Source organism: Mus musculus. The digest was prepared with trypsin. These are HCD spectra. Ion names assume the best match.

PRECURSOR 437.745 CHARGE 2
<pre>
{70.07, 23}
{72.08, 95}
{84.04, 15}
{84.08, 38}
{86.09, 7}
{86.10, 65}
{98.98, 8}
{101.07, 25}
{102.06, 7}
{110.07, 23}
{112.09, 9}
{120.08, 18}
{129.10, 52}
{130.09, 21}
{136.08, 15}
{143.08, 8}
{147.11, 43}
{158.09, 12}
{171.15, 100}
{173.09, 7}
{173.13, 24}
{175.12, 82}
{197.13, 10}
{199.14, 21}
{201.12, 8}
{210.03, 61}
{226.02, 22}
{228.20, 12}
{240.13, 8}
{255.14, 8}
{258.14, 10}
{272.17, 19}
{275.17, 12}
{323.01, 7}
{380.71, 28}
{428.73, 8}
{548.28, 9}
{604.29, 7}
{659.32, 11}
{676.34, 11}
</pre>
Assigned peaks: {"72.08": "imm. V", "84.04": "imm. Q-17", "84.08": "imm. K-17", "86.10": "imm. L/I", "101.07": "imm. Q", "129.10": "y1-18", "130.09": "y1-17", "147.11": "y1", "171.15": "a2", "199.14": "b2", "258.14": "y2-17", "275.17": "y2", "428.73": "prec-18(2+)", "548.28": "y4", "659.32": "y5-17", "676.34": "y5"}
First choice: VVQC(cam)LQK, 95%
Chemical formula: C37H67N11O11S
Calculated monoisotopic mass: 873.4742 Da
Share of listed intensity explained: 55%
Order not shown by the fragments: C4-L5